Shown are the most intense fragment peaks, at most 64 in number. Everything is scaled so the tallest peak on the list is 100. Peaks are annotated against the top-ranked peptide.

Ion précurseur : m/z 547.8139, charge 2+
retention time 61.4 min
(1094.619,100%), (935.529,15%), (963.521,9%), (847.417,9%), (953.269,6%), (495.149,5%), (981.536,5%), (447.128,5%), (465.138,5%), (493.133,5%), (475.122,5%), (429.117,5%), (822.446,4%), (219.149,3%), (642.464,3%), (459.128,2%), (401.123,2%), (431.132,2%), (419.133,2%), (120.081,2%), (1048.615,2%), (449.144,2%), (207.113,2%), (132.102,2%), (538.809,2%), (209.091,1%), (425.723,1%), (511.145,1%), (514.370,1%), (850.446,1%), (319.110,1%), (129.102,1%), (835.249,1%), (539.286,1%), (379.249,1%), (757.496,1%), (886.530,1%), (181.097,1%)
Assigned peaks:
132.10: y1 +L
514.37: y4 +RLL
642.46: y5 +K
757.50: y6 +D
379.25: y6++
886.53: y7 +E
209.09: b2 +[-17.0265]-QP
850.45: b7
425.72: b7++
963.52: b8 +L
181.10: a2
822.45: a7
935.53: a8
538.81: prec-H2O++
1094.62: prec
First choice: [-17.0265]-QPEDKRLLL
Confidence: high, 90%
Runners-up: none
Chemical formula: C49H83N13O15
Bond coverage: 6 of 8
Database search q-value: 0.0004
Source protein: Integrin alpha-6 (ITGA6, P23229)
Organism: Homo sapiens
Residues whose order the peaks leave open: Q1-P2, R6-L7

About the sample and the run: The sample material stems from Homo sapiens. Sample conditions: strain: Jurkat; material: cells; health: T-cell acute lymphoblastic leukemia; treatment: lysis with sodium deoxycholate; dose: 0.25% (w/v); extract: HLA class I immunoprecipitation (W6/32); fraction: pooled even fractions. Sample preparation did not include digestion with a protease. Note that the instrument was Orbitrap Fusion Lumos.